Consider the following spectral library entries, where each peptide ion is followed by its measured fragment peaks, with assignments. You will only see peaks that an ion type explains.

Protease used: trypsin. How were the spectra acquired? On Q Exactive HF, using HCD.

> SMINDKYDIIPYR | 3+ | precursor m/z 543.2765
```
136.076 ... 26 = immonium Y
175.119 ... 18 = y1
191.085 ... 49 = a2
218.121 ... 8 = y3²⁺
219.080 ... 21 = b2
338.183 ... 4 = y2
343.161 ... 3 = internal IND
418.207 ... 9 = y3-NH3
435.235 ... 100 = y3
534.299 ... 4 = y8²⁺
548.318 ... 24 = y4
648.837 ... 7 = y10²⁺
661.400 ... 14 = y5
705.377 ... 14 = y11²⁺
776.428 ... 16 = y6
939.492 ... 23 = y7
967.423 ... 14 = b8
1067.571 ... 3 = y8
1080.498 ... 10 = b9
```
Est. probability: 0.99

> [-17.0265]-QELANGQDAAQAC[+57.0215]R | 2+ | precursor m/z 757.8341
```
175.119 ... 18 = y1
241.083 ... 15 = b2
258.108 ... 46 = internal DAA
354.168 ... 22 = b3
406.187 ... 25 = y3
534.241 ... 44 = y4
605.283 ... 28 = y5
676.316 ... 45 = y6
748.833 ... 100 = precursor-H2O²⁺
821.357 ... 15 = b8-H2O
1073.434 ... 22 = y10-NH3
1144.478 ... 62 = y11-NH3
1257.567 ... 54 = y12-NH3
```
Est. probability: 0.99